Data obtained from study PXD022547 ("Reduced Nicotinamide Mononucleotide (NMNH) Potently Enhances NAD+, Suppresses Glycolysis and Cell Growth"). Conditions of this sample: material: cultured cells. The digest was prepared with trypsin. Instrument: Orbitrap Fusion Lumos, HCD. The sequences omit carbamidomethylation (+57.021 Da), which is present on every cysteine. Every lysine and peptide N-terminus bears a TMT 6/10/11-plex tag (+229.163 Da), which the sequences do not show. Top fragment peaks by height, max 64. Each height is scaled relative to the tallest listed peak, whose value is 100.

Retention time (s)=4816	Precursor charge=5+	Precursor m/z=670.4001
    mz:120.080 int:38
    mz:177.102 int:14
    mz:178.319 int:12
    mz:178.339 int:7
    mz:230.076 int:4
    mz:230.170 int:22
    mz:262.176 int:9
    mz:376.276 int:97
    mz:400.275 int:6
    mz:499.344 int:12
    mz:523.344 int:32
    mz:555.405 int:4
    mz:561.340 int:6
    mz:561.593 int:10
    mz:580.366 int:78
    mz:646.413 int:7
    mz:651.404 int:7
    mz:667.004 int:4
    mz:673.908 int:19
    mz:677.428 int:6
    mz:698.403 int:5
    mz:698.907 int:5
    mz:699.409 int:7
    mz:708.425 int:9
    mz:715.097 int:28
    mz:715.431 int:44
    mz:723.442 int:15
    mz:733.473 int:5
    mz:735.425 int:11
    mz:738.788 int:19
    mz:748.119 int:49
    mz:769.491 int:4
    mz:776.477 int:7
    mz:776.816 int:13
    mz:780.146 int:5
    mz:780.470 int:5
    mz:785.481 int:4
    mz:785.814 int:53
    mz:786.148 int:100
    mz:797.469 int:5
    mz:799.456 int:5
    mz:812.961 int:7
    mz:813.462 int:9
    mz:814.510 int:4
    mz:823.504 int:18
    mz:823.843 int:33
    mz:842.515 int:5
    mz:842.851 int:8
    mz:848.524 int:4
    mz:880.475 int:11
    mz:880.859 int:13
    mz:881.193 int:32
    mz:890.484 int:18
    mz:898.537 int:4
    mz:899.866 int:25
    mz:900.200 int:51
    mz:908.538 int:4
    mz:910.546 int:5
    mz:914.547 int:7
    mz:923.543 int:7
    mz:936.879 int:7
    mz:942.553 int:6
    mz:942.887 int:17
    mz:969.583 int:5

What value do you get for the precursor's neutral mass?
Mass (neutral) 3346.964 Da, computed as (m/z − 1.00728) × 5.

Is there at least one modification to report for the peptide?
No.

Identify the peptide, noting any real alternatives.
GIVFEDVKVPKENVLIGDGAGFK - very strong, 99%

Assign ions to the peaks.
120.080 -> Imm-F, 230.076 -> GDG internal, 230.170 -> intact tag, 262.176 -> y2++, 376.276 -> y1+, 400.275 -> b2+, 499.344 -> b3+, 523.344 -> y2+, 580.366 -> y3+, 646.413 -> b4+, 651.404 -> y4+, 673.908 -> b8++, 698.403 -> PKEN internal, 708.425 -> y5+, 715.097 -> b13+++, 715.431 -> b13+++ M+1, 723.442 -> b9++, 748.119 -> b14+++, 785.814 -> b15+++, 786.148 -> b15+++ M+1, 797.469 -> PKENV internal, 823.504 -> b16+++, 823.843 -> b16+++ M+1, 842.515 -> b17+++, 842.851 -> b17+++ M+1, 880.475 -> y7+, 880.859 -> b18+++, 881.193 -> b18+++ M+1, 890.484 -> b6+, 899.866 -> b19+++, 900.200 -> b19+++ M+1, 923.543 -> b20+++, 942.553 -> b21+++, 942.887 -> b21+++ M+1

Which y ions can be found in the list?
y1, y2, y3, y4, y5 and y7.

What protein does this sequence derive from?
Medium-chain specific acyl-CoA dehydrogenase, mitochondrial (ACADM, P11310), residues 249 to 271.